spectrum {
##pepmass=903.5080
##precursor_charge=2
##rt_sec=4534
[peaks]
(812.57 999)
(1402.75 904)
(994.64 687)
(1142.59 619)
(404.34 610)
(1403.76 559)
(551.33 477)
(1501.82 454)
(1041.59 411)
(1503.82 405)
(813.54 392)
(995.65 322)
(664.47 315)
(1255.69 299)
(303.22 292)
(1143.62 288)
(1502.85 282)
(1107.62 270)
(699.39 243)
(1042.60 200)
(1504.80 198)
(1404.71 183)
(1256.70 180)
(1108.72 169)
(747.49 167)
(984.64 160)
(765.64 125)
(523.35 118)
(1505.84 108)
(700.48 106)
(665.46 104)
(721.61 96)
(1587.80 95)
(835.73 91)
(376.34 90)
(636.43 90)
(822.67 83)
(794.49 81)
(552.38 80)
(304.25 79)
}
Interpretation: (+304.21)-VFLTGGDLPALDGAR [99%]
Monoisotopic mass: 1804.9990 Da | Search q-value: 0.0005
Identified fragments: 303.22 (y3), 376.34 (a1), 404.34 (b1), 523.35 (a2), 551.33 (b2), 552.38 (b2 iso1), 636.43 (a3), 664.47 (b3), 665.46 (b3 iso1), 699.39 (y7), 700.48 (y7 iso1), 747.49 (b4-H2O), 765.64 (b4), 794.49 (a5 or y8-H2O), 812.57 (y8), 813.54 (y8 iso1), 822.67 (b5), 984.64 (y10), 994.64 (b7), 995.65 (b7 iso1), 1041.59 (y11), 1042.60 (y11 iso1), 1107.62 (b8), 1108.72 (b8 iso1), 1142.59 (y12), 1143.62 (y12 iso1), 1255.69 (y13), 1256.70 (y13 iso1), 1402.75 (y14), 1403.76 (y14 iso1), 1503.82 (b12), 1504.80 (b12 iso1)

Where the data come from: The specimen is from Rattus rattus. The sample: material: INS-1E insulinoma cells; strain: INS-1E. Digestion was done with trypsin. Mass spectrometer LTQ Orbitrap Velos, fragmentation CID. Expect fragment mass errors of up to 0.5 m/z.